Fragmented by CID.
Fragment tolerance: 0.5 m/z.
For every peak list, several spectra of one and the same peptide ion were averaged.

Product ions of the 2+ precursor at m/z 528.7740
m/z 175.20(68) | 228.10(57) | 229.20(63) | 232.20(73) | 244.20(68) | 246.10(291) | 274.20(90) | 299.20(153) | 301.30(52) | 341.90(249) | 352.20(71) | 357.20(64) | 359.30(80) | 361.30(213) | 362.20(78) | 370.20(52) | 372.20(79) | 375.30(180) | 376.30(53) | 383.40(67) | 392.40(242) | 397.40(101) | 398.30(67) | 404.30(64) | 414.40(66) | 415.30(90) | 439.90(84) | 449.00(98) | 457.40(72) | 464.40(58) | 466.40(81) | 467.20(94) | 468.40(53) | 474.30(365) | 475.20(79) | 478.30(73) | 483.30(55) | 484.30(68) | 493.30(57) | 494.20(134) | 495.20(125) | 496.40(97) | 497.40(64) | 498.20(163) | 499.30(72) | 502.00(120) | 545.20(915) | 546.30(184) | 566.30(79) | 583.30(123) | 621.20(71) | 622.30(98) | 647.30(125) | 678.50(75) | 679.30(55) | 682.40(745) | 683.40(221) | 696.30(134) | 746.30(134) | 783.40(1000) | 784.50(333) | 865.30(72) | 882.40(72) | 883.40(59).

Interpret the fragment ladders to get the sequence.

For the precursor at m/z 528.7740 in charge state 2+, the neutral mass is 1055.533 Da.

y fragments, read from the C-terminus, starting with one water and one proton (19.018):
y1 175.20: +156.18 = R
y2 361.30: +186.10 = W
y3 474.30: +113.00 = L/I
y4 545.20: +70.90 = A
y5 682.40: +137.20 = H
y6 783.40: +101.00 = T
Spacing between the final y ion and MH+: 273.14 = a gap (could be S + W, in either order)

Take a proton (1.007) as the start and read the b series from the N-terminus:
b2 274.20: +273.19 = a gap (could be S + W, in either order)
b3 375.30: +101.10 = T
b5 583.30: +208.00 = a gap (could be A + H, in either order)
b6 696.30: +113.00 = L/I
b7 882.40: +186.10 = W
Step from the last b ion to MH+ less water: 156.13 = R

So far the sequence reads [273.19]THALWR, with masses in place of the unread parts. L is written for L/I.

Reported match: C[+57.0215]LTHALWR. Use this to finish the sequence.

273.19 Da is C[+57.0215]L, whose residues add up to 273.115.
Total: 1055.533 Da calculated, 1055.533 Da from the precursor.

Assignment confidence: near certain, 99%
Ions assigned: 175.20 y1+; 246.10 a2+; 274.20 b2+; 341.90 y5++; 357.20 b3-H2O+; 361.30 y2+; 375.30 b3+; 376.30 b3+ isotope; 392.40 y6++; 449.00 y7++; 474.30 y3+; 475.20 y3+ isotope; 484.30 a4+; 494.20 b4-H2O+; 545.20 y4+; 546.30 y4+ isotope; 583.30 b5+; 678.50 b6-H2O+; 682.40 y5+; 683.40 y5+ isotope; 696.30 b6+; 783.40 y6+; 784.50 y6+ isotope; 882.40 b7+